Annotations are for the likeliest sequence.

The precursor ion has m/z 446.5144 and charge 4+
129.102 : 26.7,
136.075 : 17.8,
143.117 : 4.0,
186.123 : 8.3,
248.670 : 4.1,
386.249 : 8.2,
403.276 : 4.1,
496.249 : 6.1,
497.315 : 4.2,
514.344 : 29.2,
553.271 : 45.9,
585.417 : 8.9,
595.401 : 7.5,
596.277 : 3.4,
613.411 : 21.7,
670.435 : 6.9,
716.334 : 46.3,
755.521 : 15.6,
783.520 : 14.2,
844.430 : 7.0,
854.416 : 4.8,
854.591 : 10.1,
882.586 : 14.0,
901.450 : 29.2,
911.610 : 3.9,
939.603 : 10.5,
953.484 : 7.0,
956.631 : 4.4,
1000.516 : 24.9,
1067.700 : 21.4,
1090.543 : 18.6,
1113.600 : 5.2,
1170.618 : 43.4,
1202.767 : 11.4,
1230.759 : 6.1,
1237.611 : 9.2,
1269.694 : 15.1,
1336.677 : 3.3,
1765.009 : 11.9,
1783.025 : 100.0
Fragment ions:
496.249	y4
553.271	y5 +G
716.334	y6 +Y
844.430	y7 +K
901.450	y8 +G
1000.516	y9 +V
1113.600	y10 +I
1170.618	y11 +G
1269.694	y12 +V
386.249	b3 +RTK
514.344	b4 +K
613.411	b5 +V
670.435	b6 +G
783.520	b7 +I
882.586	b8 +V
939.603	b9 +G
1067.700	b10 +K
1230.759	b11 +Y
497.315	b4-17
248.670	b4-18^2
595.401	b5-18
585.417	a5
755.521	a7
854.591	a8
911.610	a9
1202.767	a11
1783.025	prec
186.123	int GK
136.075	Y immonium
First choice: RTKKVGIVGKYGTRYG (confidence 99%)
Mods: none; Formula: C80H135N25O21; Calculated mass: 1782.0264 Da; Bonds covered: 10 of 15; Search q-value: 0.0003; Observed mass: 1782.028 Da

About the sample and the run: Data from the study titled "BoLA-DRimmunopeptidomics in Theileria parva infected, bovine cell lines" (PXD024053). Organism: Bos taurus. Note that the peptides were measured with no protease digestion.